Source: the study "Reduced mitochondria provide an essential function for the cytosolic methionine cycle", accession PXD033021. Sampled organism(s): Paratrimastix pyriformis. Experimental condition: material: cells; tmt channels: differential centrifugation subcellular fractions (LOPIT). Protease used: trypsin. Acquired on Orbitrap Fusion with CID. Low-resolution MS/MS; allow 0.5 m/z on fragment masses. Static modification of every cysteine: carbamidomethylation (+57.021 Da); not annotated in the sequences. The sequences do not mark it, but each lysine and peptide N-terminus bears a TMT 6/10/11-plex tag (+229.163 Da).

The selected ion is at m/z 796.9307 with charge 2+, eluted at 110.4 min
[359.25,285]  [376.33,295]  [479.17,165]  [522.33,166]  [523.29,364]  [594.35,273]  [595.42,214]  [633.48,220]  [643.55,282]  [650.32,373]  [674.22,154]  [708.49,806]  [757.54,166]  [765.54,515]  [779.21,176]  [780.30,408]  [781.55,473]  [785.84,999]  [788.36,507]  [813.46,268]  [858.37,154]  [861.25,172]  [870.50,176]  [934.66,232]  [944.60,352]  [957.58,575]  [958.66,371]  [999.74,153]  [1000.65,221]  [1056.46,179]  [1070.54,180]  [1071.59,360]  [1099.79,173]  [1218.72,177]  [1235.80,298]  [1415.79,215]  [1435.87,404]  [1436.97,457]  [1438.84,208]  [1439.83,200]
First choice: EYQYWAFK
Assignment confidence: 0.99
PTMs: only the fixed ones
Calculated mass: 1591.8441 Da
Error: +1.7 ppm
Intensity explained: 28%
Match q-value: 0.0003
Protein: Member of the kelch motif protein family (PAPYR_4017, A0ABQ8UT72)
Residues: 1071-1078
Species: Paratrimastix pyriformis
Measured neutral mass: 1591.847 Da
Residues the ladder does not order: none
Peak labels:
m/z 788.36: precursor-H2O++
m/z 780.30: y4
m/z 650.32: b3
m/z 523.29: y2
m/z 1071.59: y6
m/z 376.33: y1
m/z 359.25: b1
m/z 594.35: y3
m/z 813.46: b4
m/z 1070.54: b6
m/z 522.33: b2